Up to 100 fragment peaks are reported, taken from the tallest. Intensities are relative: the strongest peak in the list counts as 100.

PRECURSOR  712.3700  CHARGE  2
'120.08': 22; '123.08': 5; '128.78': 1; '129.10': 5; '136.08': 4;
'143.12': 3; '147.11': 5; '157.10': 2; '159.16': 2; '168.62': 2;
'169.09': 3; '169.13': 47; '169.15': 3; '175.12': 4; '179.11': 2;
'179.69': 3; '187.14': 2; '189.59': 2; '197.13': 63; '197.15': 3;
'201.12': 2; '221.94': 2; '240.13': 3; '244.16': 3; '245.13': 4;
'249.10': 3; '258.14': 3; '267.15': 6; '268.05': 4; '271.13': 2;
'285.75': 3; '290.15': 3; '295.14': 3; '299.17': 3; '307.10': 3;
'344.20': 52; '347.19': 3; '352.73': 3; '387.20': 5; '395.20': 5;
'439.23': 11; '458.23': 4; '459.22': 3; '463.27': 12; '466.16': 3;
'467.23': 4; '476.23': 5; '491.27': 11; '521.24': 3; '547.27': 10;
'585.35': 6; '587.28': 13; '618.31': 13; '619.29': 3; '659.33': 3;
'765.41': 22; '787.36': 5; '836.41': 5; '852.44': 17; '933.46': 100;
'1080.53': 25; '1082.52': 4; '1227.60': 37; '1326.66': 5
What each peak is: 147.11 y1 +K, 347.19 y3 +AQ(deam), 476.23 y4 +E, 547.27 y5 +A, 618.31 y6 +A, 836.41 y8 +AF, 933.46 y9 +P, 467.23 y9 2+, 1080.53 y10 +F, 1227.60 y11 +F, 1326.66 y12 +V, 197.13 b2 +PV, 344.20 b3 +F, 491.27 b4 +F, 129.10 y1-H2O, 258.14 y2-H2O, 458.23 y9-H2O 2+, 169.13 a2, 463.27 a4, 245.13 internal FP, 267.15 internal FF-CO, 290.15 internal AFA, 295.14 internal FF, 587.28 internal PAFAAE, 120.08 imm. F
Top candidate: PVFFPAFAAEAQ(deam)K
How sure: firm, 99%
Modified residues: deamidation on Q12
Molecular formula: C70H98N14O18
Calculated mass: 1422.7184 Da
Mass error: +5.0 ppm
Matched intensity: 74%
Measured neutral mass: 1422.725 Da
Residues whose order the peaks leave open: A6-F7, A11-Q12

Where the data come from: Taxonomy: Homo sapiens. Conditions of this sample: run type: fraction series; strain: HEK293; material: cells; fraction: 16. Fragmentation was done with HCD.